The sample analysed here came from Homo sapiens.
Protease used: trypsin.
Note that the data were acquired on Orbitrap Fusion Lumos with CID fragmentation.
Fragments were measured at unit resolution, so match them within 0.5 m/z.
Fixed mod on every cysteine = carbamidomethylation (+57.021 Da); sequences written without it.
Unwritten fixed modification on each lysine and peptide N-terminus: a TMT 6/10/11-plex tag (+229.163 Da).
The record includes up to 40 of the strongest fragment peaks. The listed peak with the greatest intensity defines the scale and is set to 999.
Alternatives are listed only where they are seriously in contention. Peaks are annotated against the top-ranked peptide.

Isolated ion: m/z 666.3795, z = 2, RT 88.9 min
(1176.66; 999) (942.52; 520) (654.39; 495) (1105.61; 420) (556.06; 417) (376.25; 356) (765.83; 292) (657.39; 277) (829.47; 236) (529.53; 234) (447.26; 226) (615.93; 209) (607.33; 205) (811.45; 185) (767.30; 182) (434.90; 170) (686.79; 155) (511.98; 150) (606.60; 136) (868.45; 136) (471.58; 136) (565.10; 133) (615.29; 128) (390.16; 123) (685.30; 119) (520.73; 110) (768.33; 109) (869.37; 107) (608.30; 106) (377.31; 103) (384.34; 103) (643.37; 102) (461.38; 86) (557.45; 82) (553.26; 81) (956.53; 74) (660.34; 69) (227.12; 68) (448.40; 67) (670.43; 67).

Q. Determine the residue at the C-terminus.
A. That is histidine (H).

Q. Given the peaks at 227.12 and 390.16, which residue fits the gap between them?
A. Gap: 163.04 | Match: tyrosine (Y) | Residue mass: 163.06

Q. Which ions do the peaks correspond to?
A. 227.12 is y2; 390.16 is y3; 685.30 is b4; 829.47 is b6; 942.52 is b7; 1105.61 is b8; 1176.66 is b9; 956.53 is y9-H2O; 811.45 is b6-H2O

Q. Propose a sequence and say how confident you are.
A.
1) QLTLSGIYAH - very strong

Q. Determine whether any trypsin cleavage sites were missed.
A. Zero.

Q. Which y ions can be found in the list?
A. y2 and y3.

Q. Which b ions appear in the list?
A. b4, b6, b7, b8 and b9.

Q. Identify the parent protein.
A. Forkhead box protein K1 (FOXK1, P85037), residues 325 to 334.